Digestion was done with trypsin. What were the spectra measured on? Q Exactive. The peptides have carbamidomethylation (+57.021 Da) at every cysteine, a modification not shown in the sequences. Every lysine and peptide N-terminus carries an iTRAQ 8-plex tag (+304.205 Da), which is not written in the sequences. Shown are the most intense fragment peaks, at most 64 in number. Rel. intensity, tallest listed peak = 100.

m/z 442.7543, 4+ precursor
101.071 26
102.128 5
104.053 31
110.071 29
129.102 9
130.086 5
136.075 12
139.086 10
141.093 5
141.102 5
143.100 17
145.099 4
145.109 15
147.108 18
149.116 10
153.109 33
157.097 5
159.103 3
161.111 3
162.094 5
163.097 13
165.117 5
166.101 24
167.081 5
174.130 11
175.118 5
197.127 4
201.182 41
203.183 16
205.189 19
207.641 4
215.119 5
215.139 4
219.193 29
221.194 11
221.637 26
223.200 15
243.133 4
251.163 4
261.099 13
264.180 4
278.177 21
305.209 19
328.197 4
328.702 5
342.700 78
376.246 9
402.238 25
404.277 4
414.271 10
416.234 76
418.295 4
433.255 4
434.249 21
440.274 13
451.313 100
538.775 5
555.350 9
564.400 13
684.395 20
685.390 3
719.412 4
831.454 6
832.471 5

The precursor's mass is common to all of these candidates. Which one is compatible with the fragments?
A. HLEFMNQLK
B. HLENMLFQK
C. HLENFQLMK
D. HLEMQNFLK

Option A, HLEFMNQLK. In terms of matched b and y ions, the counts are 10 for A, 6 for B, 6 for C and 7 for D.

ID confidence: high, 99%
Ion assignments: [(101.071, "imm(Q)"), (104.053, "imm(M)"), (110.071, "imm(H)"), (215.139, "internal LE-CO"), (221.637, "b1++"), (243.133, "internal LE"), (278.177, "b2++"), (305.209, "tag ion"), (342.700, "b3++"), (414.271, "a1"), (416.234, "b4++"), (451.313, "y1"), (538.775, "b6++"), (555.350, "b2"), (564.400, "y2"), (684.395, "b3"), (831.454, "b4")]